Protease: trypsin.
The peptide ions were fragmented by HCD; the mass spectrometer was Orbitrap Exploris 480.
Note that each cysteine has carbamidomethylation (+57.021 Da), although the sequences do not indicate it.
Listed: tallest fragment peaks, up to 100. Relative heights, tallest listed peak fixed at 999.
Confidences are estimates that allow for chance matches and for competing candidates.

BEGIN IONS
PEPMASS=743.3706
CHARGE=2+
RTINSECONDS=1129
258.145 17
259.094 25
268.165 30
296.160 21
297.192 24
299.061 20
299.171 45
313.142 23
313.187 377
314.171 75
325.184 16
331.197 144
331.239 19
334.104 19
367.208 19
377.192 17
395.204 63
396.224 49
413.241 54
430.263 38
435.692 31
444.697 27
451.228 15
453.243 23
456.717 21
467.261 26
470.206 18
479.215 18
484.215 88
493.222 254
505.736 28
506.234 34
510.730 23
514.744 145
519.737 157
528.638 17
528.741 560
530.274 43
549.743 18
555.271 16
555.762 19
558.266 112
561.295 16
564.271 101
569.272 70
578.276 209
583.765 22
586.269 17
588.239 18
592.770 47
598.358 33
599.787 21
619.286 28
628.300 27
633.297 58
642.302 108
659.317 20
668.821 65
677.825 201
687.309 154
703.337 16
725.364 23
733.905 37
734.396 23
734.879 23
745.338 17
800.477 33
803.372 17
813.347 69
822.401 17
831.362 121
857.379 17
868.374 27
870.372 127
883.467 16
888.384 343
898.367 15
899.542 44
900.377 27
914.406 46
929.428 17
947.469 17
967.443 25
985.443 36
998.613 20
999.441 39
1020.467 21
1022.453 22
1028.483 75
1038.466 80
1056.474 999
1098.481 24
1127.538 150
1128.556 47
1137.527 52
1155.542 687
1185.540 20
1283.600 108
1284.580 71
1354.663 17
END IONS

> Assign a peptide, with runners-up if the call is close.
GVTHYEGSGPAVQAL
Confidence in the match: 99%

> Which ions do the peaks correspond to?
y3: 331.197
y4: 430.263
y6: 598.358
b3: 258.145
b4: 395.204
b5: 558.266
b6: 687.309
b8: 831.362
b9: 888.384
b9^2: 444.697
b10: 985.443
b10^2: 493.222
b11: 1056.474
b11^2: 528.741
b12: 1155.542
b12^2: 578.276
b13: 1283.600
b13^2: 642.302
b14^2: 677.825
y3-H2O: 313.187
y3-NH3: 314.171
y4-NH3: 413.241
b4-H2O: 377.192
b8-H2O: 813.347
b9-H2O: 870.372
b9-H2O^2: 435.692
b10-H2O^2: 484.215
b11-H2O: 1038.466
b11-H2O^2: 519.737
b12-H2O: 1137.527
b12-H2O^2: 569.272
b13-H2O^2: 633.297
b14-H2O^2: 668.821
a4: 367.208
a5: 530.274
a6: 659.317
a8: 803.372
a11: 1028.483
internal PAV: 268.165
internal AVQ: 299.171
internal GPAV: 325.184
internal PAVQ: 396.224
internal PAVQA: 467.261

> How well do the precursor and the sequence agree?
From the calculated m/z, 743.3703, an error of +0.5 ppm follows.

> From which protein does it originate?
diguanylate cyclase (BHS09_18275, A0AAE6KT21), residues 300 to 314.